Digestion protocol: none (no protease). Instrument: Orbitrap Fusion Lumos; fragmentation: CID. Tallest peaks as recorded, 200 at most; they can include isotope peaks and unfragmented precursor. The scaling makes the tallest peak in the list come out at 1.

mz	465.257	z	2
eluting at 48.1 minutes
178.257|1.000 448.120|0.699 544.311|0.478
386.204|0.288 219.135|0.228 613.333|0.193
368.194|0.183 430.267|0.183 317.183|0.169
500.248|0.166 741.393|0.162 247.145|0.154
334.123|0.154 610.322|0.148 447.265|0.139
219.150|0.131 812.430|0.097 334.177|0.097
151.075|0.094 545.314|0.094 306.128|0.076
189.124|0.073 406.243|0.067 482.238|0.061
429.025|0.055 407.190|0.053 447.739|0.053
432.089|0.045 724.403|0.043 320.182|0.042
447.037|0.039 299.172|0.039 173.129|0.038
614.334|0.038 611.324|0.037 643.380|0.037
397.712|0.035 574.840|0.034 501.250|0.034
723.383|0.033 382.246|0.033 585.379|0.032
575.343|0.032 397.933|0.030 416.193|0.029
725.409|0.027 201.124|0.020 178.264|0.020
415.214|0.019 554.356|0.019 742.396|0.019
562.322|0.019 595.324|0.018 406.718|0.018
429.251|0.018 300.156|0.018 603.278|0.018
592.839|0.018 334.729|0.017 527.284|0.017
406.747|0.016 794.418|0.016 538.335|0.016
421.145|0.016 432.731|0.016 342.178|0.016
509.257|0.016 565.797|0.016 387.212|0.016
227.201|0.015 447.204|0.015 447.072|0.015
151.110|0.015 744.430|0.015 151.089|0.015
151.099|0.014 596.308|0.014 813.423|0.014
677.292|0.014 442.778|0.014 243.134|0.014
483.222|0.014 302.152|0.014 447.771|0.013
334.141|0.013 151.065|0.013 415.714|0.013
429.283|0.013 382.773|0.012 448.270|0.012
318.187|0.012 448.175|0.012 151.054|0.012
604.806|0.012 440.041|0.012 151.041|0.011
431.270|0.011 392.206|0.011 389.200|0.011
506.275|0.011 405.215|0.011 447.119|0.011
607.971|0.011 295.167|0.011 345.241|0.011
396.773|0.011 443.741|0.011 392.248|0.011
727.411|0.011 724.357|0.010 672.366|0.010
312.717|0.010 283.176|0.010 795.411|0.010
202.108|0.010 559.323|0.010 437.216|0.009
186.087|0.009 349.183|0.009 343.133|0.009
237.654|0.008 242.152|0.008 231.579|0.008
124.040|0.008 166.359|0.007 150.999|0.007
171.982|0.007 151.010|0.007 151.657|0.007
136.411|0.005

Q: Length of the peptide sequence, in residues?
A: 9 residues.

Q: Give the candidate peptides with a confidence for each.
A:
1. GQTVNLQAV [0.99]

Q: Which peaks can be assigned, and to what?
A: 189.124 = y2, 317.183 = y3, 430.267 = y4, 544.311 = y5, 643.380 = y6, 744.430 = y7, 186.087 = b2, 386.204 = b4, 500.248 = b5, 613.333 = b6, 741.393 = b7, 812.430 = b8, 299.172 = y3-H2O, 300.156 = y3-NH3, 527.284 = y5-NH3, 368.194 = b4-H2O, 482.238 = b5-H2O, 483.222 = b5-NH3, 595.324 = b6-H2O, 596.308 = b6-NH3, 723.383 = b7-H2O, 794.418 = b8-H2O, 318.187 = y3+i, 431.270 = y4+i, 501.250 = b5+i, 545.314 = y5+i, 614.334 = b6+i, 742.396 = b7+i

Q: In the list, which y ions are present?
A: y2, y3, y4, y5, y6 and y7.

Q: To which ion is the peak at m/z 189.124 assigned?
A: Ion y2 is the peak at m/z 189.124: the last 2 residues (AV), charge 1+.